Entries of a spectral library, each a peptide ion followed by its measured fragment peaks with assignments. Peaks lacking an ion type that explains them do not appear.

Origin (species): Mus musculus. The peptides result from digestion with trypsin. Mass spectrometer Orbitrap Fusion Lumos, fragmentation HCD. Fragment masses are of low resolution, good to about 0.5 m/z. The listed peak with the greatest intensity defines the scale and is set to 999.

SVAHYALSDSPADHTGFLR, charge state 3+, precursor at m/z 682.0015
110.15	476	imm(H)
136.10	344	imm(Y)
159.10	299	a2
175.18	447	y1
187.09	426	b2
218.17	213	y3²⁺
258.08	233	b3
365.75	287	y6²⁺
372.18	228	b7²⁺
395.15	420	b4
415.30	172	b8²⁺
492.20	303	y4
498.21	186	y9-H2O²⁺
507.42	896	y9²⁺
550.99	999	y10²⁺
558.23	383	b5
593.32	468	y5
594.22	172	y5+i
596.51	954	y16³⁺
620.02	368	y17³⁺
629.23	251	b6
652.03	471	y12²⁺
676.13	601	precursor-H2O³⁺
708.53	434	y13²⁺
730.34	384	y6
742.36	281	b7
743.73	702	y14²⁺
825.64	822	y15²⁺
845.43	431	y7
916.36	243	y8
926.41	271	b9-H2O or b18-H2O²⁺
929.57	250	y17²⁺
944.35	355	b9
1013.41	228	y9 or b10-H2O
Estimated probability: 99%

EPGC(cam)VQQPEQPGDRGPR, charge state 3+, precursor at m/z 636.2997
175.21	68	y1
199.06	46	a2
209.10	122	b2-H2O
243.11	49	y4²⁺
377.62	133	y7²⁺
426.20	179	b4-H2O
441.81	160	y8²⁺
485.23	81	y4
525.16	90	b5-H2O
554.96	999	y10²⁺
593.47	172	y16³⁺
618.56	459	y11²⁺
683.02	897	y12²⁺
732.47	580	y13²⁺
812.49	76	y14²⁺
841.04	337	y15²⁺
Estimated probability: 99%

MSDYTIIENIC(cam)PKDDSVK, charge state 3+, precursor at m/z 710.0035
104.10	709	imm(M)
136.09	435	imm(Y)
147.09	822	y1
191.12	503	a2
219.07	493	b2
334.13	587	b3
448.21	279	y4
588.38	429	y10²⁺
653.06	577	y11²⁺
788.39	743	y7
789.35	465	y7+i
816.64	999	y14²⁺
898.12	323	y15²⁺
948.42	435	y8
955.76	339	y16²⁺
Estimated probability: 99%

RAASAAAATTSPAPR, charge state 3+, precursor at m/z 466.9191
129.14	535	a1
175.09	242	y1
200.16	280	a2
300.31	255	b7²⁺
377.37	189	b9-H2O²⁺
440.21	999	y4
441.22	402	y4+i
457.36	251	b5
527.27	410	y5
528.27	783	b6
529.22	246	b6+i
599.29	790	b7
600.28	294	b7+i
628.27	423	y6
670.27	346	b8
729.34	249	y7
Estimated probability: 99%